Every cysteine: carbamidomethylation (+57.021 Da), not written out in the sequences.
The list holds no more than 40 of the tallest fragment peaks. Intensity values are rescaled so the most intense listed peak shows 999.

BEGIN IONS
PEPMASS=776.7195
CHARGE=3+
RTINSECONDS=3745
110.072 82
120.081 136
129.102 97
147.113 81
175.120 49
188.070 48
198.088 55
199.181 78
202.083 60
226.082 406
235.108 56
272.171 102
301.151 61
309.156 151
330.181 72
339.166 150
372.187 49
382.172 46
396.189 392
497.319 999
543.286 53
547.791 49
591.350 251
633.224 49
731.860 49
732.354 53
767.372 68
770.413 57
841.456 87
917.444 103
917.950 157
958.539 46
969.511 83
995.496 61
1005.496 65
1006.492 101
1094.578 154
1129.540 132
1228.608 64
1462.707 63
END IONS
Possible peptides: {"D[Dehydrated]QIGVSGGVASFVCQATGDPKPR": "high, 90%"}
Molecular formula: C99H158N30O33S | Matched intensity: 69% | Bonds covered: 14 of 22 | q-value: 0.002 | Neutral mass: 2327.137 Da
Identified fragments: imm. F = 120.081, y1 = 175.120, a2 = 198.088, internal SGG = 202.083, b2 = 226.082, internal SF = 235.108, y2 = 272.171, internal QAT = 301.151, b3 = 339.166, b4 = 396.189, y4 = 497.319, y13^2 = 731.860, y14^2 = 767.372, y7 = 770.413, y8 = 841.456, y18^2 = 917.444, y18^2 isotope = 917.950, y9 = 969.511, y20^2 = 995.496, y10 = 1129.540, y11 = 1228.608, y13 = 1462.707

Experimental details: Species in the dataset: Mus musculus and Rattus norvegicus. Proteins were subjected to digestion with trypsin.